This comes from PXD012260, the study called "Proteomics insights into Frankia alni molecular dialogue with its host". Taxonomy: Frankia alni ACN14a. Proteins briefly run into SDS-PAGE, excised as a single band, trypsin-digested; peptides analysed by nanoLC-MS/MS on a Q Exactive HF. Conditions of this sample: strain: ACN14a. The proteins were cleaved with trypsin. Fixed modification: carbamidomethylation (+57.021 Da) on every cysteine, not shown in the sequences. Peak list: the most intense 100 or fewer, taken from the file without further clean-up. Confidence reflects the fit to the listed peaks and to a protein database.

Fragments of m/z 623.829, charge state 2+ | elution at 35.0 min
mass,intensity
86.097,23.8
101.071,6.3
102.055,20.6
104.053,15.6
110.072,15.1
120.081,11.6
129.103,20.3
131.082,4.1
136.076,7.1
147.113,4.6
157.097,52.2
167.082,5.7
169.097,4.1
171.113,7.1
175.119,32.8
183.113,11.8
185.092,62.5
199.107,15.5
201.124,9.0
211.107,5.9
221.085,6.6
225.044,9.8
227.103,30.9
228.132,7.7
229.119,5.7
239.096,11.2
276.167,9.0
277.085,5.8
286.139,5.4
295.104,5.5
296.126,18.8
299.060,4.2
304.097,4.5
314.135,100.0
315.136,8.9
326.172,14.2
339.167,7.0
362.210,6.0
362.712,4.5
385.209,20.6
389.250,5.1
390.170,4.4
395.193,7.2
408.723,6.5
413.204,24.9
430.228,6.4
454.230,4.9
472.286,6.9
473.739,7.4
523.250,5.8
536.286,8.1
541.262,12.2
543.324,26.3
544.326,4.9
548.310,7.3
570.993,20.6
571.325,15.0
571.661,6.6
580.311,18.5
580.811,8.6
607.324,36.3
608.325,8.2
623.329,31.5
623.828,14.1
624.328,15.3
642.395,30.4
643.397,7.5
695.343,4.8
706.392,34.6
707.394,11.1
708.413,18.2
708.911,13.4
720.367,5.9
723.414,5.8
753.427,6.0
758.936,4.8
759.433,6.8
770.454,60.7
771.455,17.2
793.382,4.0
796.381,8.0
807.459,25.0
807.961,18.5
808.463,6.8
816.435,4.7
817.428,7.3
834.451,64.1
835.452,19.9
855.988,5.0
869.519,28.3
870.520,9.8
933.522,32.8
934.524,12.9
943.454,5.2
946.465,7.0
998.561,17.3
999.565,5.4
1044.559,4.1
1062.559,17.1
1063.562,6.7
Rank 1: SPEVQVAM[+15.9949]LTR
Certainty: 99%
Next best: -
Calculated monoisotopic mass: 1245.6387 Da | Bonds covered: 10 of 10 | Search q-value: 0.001 | Species: Frankia alni | Cleavage: one end was not made by the enzyme
Ions assigned: 86.097 = imm L/I, 101.071 = imm Q, 102.055 = imm E, 104.053 = imm M, 157.097 = a(2), 167.082 = b(2)-H2O, 171.113 = internal VA, 175.119 = y(1), 185.092 = b(2), 199.107 = internal PE-CO, 201.124 = internal EV-CO, 211.107 = internal EV-H2O, 227.103 = internal PE, 228.132 = internal VQ, 229.119 = internal EV, 276.167 = y(2), 286.139 = a(3), 296.126 = b(3)-H2O, 314.135 = b(3), 315.136 = b(3) iso1, 326.172 = internal PEV, 385.209 = a(4), 389.250 = y(3), 395.193 = b(4)-H2O, 408.723 = y(7)-H2O^2, 413.204 = b(4), 454.230 = internal PEVQ, 472.286 = y(4)-CH4SO, 523.250 = b(5)-H2O, 536.286 = y(4), 541.262 = b(5), 543.324 = y(5)-CH4SO, 544.326 = y(5)-CH4SO iso1, 548.310 = y(10)-CH4SO^2, 580.311 = y(10)^2, 580.811 = y(10)^2 iso1, 607.324 = y(5), 608.325 = y(5) iso1, 623.828 = prec^2, 624.328 = prec^2 iso1, 642.395 = y(6)-CH4SO, 643.397 = y(6)-CH4SO iso1, 706.392 = y(6), 707.394 = y(6) iso1, 770.454 = y(7)-CH4SO, 771.455 = y(7)-CH4SO iso1, 816.435 = y(7)-H2O, 817.428 = y(7)-NH3, 834.451 = y(7), 835.452 = y(7) iso1, 869.519 = y(8)-CH4SO, 870.520 = y(8)-CH4SO iso1, 933.522 = y(8), 934.524 = y(8) iso1, 998.561 = y(9)-CH4SO, 999.565 = y(9)-CH4SO iso1, 1044.559 = y(9)-H2O, 1062.559 = y(9), 1063.562 = y(9) iso1